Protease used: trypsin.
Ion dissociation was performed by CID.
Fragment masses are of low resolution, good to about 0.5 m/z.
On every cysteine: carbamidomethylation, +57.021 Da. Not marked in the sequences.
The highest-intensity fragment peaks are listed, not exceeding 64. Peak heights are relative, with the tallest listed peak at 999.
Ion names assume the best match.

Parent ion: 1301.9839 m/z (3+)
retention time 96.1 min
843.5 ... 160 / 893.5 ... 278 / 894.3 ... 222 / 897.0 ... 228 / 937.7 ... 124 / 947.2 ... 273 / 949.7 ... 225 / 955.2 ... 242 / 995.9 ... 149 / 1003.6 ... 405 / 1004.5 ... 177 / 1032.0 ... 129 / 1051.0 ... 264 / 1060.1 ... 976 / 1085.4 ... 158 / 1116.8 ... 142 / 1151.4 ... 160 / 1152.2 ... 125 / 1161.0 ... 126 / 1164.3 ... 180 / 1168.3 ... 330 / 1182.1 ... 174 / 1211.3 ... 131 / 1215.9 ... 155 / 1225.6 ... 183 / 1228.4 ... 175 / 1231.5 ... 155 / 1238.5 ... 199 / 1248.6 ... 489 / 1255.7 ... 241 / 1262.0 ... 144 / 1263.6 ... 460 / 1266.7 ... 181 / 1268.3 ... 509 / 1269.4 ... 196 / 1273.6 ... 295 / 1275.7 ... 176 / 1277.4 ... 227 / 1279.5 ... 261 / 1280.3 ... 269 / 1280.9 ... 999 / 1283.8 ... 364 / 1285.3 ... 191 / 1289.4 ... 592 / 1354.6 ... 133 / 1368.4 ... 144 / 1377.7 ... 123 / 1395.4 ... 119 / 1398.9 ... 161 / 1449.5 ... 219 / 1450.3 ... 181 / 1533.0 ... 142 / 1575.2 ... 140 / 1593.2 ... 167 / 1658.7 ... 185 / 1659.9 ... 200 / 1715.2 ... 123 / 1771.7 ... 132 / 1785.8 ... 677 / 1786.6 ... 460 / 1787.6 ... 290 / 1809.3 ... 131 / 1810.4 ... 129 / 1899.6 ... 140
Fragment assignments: no ion series assigned
First choice: unassigned